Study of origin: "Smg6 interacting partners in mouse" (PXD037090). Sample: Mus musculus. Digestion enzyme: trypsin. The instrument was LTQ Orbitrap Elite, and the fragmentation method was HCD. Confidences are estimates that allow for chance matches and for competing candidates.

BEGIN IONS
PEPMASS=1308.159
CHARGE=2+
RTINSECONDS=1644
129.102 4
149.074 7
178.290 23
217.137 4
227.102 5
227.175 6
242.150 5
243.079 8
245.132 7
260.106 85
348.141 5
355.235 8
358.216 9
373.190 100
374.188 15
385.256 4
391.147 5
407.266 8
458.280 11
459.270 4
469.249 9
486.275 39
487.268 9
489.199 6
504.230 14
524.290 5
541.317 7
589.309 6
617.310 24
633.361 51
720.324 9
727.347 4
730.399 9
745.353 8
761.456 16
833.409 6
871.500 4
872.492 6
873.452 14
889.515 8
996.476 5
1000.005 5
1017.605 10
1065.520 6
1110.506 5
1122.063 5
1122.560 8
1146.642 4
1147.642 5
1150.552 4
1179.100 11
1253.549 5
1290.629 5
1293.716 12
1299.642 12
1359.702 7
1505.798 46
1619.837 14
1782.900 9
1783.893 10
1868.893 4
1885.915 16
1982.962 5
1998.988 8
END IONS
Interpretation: MQLIMLCYNPDFEKQKPEFLK
Match confidence: 99%
Modified residues: none | Elemental formula: C120H187N27O32S3 | Calculated mass: 2614.2998 Da | Matched intensity: 81% | Precursor neutral mass: 2614.303 Da | Stretches of unproven order: M1-Q2, P10-D11, P17-E18, F19-K21
Fragment annotation: y1-18 at 129.10 | internal-IM-28 at 217.14 | internal-PE at 227.10 | internal-LI at 227.18 | internal-QL at 242.15 | b2-17 at 243.08 | internal-IM at 245.13 | b2 at 260.11 | internal-MLC at 348.14 | internal-QLI at 355.24 | internal-LIM at 358.22 | b3 at 373.19 | internal-KQK at 385.26 | y3 at 407.27 | a4 at 458.28 | b4-17 at 469.25 | b4 at 486.28 | internal-PDFE at 489.20 | b5 at 617.31 | y5 at 633.36 | b6 at 730.40 | internal-PDFEKQ at 745.35 | y6 at 761.46 | b7 at 833.41 | y7-18 at 871.50 | y7-17 at 872.49 | y7 at 889.52 | b8 at 996.48 | y16^2 at 1000.01 | y8 at 1017.61 | y17^2 at 1065.52 | b9 at 1110.51 | y18^2 at 1122.06 | y18^2+i at 1122.56 | y9 at 1146.64 | y9+i at 1147.64 | y10 at 1293.72 | precursor-17^2 at 1299.64 | y12 at 1505.80 | y13 at 1619.84 | y14 at 1782.90 | y14+i at 1783.89 | y15-17 at 1868.89 | y15 at 1885.92 | b16 at 1982.96 | y16 at 1998.99